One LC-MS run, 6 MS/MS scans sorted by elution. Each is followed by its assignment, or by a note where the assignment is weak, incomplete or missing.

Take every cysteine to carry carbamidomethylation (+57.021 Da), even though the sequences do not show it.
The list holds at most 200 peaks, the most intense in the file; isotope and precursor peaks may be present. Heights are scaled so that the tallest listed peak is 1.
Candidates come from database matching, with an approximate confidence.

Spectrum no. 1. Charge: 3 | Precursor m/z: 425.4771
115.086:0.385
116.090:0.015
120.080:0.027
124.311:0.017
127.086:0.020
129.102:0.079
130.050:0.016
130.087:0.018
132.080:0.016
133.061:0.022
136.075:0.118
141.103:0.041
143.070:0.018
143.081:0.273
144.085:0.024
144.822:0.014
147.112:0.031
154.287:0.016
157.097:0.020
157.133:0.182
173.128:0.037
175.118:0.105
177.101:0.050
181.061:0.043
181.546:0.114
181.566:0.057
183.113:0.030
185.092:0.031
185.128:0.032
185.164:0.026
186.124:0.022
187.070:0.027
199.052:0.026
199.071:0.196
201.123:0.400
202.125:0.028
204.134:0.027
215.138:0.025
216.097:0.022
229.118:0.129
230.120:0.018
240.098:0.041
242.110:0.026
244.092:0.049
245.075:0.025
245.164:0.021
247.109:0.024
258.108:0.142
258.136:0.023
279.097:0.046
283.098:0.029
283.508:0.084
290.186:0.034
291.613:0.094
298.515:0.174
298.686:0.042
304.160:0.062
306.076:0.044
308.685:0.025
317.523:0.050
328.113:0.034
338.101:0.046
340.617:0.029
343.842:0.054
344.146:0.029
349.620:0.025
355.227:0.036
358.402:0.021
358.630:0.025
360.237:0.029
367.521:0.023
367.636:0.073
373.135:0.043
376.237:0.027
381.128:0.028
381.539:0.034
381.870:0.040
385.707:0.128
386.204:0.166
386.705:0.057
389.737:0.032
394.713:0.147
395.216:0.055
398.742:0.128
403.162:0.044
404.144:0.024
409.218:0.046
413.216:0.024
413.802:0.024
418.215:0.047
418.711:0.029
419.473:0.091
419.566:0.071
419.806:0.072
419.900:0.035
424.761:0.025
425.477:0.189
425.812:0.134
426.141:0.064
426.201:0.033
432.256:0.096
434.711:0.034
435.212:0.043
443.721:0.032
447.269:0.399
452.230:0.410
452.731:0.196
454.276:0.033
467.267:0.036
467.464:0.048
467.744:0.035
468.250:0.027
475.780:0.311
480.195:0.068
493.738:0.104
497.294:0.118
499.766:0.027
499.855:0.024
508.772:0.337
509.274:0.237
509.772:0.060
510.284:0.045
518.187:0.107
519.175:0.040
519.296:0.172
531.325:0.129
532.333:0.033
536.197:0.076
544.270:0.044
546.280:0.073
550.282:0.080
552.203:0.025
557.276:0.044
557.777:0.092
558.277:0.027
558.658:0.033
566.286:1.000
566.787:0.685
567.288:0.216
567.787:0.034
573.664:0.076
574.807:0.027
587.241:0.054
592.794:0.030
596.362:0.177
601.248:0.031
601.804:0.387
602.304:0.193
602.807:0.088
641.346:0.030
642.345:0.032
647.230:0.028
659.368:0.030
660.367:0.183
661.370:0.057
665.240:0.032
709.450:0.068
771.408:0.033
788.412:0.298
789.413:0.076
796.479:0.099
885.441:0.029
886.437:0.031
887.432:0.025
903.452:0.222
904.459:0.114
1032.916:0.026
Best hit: unidentified

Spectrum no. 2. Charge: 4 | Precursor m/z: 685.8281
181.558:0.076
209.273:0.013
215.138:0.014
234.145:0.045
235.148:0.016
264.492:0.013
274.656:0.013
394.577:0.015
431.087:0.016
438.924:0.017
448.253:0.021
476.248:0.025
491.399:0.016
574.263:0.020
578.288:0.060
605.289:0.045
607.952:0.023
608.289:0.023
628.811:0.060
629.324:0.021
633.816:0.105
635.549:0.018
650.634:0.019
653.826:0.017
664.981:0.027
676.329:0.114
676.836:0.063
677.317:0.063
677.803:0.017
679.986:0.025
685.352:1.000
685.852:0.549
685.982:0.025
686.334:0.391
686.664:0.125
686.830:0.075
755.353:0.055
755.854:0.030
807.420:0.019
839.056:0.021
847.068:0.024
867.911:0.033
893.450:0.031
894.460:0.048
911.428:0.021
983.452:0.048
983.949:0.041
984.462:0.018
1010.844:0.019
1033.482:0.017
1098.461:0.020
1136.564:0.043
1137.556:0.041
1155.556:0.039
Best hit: NNEDRTQTGHVLGSPQSSGVAEVSDR
How sure: very likely
Mods: none; Mass error: +0.9 ppm
Peak labels:
- 676.329: y6
- 755.353: b14(2+)
- 983.452: b19(2+)
- 605.289: y5
- 983.949: b19(2+)+i
- 867.911: b16(2+)
- 755.854: b14(2+)+i
- 476.248: y4
- 608.289: b17(3+)+i
- 607.952: b17(3+)
- 911.428: b17(2+)

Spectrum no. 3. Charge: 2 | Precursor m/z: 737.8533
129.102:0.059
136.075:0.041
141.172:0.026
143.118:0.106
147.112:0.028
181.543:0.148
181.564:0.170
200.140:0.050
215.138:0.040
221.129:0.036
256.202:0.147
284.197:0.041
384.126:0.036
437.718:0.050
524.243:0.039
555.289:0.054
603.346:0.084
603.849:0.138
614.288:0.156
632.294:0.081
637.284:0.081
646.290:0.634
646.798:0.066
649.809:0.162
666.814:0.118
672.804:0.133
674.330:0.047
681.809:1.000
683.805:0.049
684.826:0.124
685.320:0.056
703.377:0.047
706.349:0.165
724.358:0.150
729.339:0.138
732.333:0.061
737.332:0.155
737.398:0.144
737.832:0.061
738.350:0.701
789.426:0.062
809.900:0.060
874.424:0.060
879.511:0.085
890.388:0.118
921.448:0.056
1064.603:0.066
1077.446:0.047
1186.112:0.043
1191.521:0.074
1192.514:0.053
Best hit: not identified

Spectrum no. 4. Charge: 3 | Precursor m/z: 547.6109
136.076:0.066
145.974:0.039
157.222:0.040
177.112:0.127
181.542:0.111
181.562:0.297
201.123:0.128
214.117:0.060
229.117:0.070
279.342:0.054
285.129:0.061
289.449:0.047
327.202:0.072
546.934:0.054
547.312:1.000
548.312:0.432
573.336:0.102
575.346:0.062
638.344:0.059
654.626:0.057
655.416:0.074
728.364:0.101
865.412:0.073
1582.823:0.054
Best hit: no peptide assigned

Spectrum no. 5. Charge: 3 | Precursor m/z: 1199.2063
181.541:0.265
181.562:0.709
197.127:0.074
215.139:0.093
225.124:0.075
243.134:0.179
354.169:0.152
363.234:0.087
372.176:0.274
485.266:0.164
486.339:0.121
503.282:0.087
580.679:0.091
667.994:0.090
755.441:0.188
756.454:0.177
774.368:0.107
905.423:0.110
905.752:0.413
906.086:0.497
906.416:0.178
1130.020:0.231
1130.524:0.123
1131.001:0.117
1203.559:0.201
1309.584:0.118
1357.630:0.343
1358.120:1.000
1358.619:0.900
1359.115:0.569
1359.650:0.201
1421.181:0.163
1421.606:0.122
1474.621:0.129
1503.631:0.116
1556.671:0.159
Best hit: no peptide assigned

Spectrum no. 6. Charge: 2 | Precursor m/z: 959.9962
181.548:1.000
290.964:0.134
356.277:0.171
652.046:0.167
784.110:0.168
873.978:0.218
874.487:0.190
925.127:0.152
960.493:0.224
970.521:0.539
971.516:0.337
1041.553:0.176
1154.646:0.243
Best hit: EM[Oxidation]IFEVLAPLAENDAIK
How sure: toss-up
Peak labels:
- 970.521: y9
- 1154.646: y11
- 1041.553: y10

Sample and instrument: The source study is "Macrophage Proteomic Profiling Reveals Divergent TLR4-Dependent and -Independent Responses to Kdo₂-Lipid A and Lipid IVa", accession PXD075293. Sample origin: Mus musculus. Immortalized mouse bone-marrow-derived macrophages were stimulated with hexa-acylated Kdo2-lipid A or tetra-acylated lipid IVa extracellularly, by transfection, or by Pam3CSK4 priming followed by transfection (non-canonical inflammasome stimulation), and profiled by label-free proteomics. These runs are a pilot comparing acyloxyacyl hydrolase (AOAH) knockout and wild-type macrophages under double stimulation with Kdo2-lipid A. Sample details: strain: immortalized bone-marrow-derived macrophages (iBMDM); material: cells; genotype: wild type; treatment: Pam3CSK4 priming then transfected Kdo2-lipid A (double stimulation); time: 6 h priming then 24 h transfection. Proteins were subjected to digestion with trypsin. Data were collected with HCD fragmentation on LTQ Orbitrap Elite.